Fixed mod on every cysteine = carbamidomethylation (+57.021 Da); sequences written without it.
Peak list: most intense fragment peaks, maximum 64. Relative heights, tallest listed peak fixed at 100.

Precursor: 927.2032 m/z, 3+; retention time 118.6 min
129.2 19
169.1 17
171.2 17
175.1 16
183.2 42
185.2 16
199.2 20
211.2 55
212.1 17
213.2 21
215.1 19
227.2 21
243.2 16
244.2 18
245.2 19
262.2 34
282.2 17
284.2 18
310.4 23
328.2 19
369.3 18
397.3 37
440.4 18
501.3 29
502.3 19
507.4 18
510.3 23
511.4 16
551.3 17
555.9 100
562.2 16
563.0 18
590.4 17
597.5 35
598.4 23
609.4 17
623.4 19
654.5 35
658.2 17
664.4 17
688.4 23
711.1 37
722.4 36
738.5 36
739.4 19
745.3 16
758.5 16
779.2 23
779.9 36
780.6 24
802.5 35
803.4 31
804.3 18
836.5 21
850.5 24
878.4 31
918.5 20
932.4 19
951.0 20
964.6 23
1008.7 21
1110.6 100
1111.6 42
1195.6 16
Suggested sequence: ILIGLLVQNPDLAPLVPPLDALDQNK
Probability: 90%
Modified residues: none
Matched intensity: 34%
Bond coverage: 12 of 25
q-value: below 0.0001
Measured neutral mass: 2778.588 Da
Order not shown by the fragments: I3-G4, P10-D11, L12-V16, L19-D20, A21-K26
Annotated peaks: 199.2 a2; 227.2 b2; 369.3 a4; 397.3 b4; 507.4 y9^2+; 510.3 b5; 555.9 y10^2+; 623.4 b6; 688.4 y6; 722.4 b7; 802.5 y15^2+; 850.5 b8; 932.4 b18^2+; 964.6 b9; 1110.6 y10; 1111.6 y10 iso1

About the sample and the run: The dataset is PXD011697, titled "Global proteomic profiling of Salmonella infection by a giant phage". Conditions of this sample: organism: Salmonella enterica serovar Typhimurium; material: cells; medium: M9CA medium with glucose. Digested with trypsin. The peptides were measured on Orbitrap Fusion Lumos. Fragment tolerance: 0.5 m/z.